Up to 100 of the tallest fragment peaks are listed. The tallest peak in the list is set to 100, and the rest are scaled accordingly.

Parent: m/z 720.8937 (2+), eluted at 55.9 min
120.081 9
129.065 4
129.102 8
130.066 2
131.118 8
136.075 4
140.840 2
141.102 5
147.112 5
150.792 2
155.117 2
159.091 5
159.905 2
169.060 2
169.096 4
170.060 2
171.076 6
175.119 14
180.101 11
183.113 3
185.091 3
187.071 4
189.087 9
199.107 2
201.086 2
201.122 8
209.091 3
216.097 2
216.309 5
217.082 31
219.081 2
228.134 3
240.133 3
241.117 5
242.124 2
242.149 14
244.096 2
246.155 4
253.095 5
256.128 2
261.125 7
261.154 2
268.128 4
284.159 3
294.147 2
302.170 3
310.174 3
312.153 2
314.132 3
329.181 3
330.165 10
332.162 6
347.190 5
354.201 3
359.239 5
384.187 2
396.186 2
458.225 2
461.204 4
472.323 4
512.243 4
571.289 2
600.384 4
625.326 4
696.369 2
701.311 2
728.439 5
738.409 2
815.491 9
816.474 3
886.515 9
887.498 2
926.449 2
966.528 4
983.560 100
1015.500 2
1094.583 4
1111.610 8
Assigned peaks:
mz,ion
175.119,y1
246.155,y2
359.239,y3
472.323,y4
600.384,y5
728.439,y6
886.515,y8
983.560,y9
1111.610,y10
217.082,b2
330.165,b3
458.225,b4
966.528,y9-NH3
1094.583,y10-NH3
312.153,b3-H2O
189.087,a2
302.170,a3
141.102,int. PA-CO
169.096,int. PA
216.097,int. SQ
242.149,int. IQ
256.128,int. PAS
384.187,int. QPAS
512.243,int. PASQQ
625.326,int. PASQQL
Peptide candidates: {"TDIQPASQQLLAR": 0.99}
Modified residues: none | Elemental formula: C61H105N19O21 | Calculated monoisotopic mass: 1439.7732 Da | Matched intensity: 57% | From protein: ATP-binding protein (PMI0144, B4EU82) | Residues: 160-172 | Taxon: Proteus mirabilis | Observed mass: 1439.773 Da | Order taken from the database: T1-D2, A6-S7

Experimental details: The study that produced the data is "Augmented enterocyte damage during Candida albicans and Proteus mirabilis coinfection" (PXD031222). The study covers Candida albicans and Proteus mirabilis HI4320. The study asks why coinfection of enterocytes with Candida albicans and Proteus mirabilis causes more host cell damage than either microbe alone. For proteomics, P. mirabilis was grown in plain cell culture medium (KBM) or in Candida-conditioned KBM (CCM) for 5 h. Bacterial pellets (proteome) and supernatants (secretome) were analysed to compare hemolysin HpmA abundance. Sample conditions: strain: HI4320; medium: KBM cell culture medium; treatment: none (unconditioned medium); time: 5 h. The digesting enzyme was trypsin. Spectrometer: Q Exactive HF.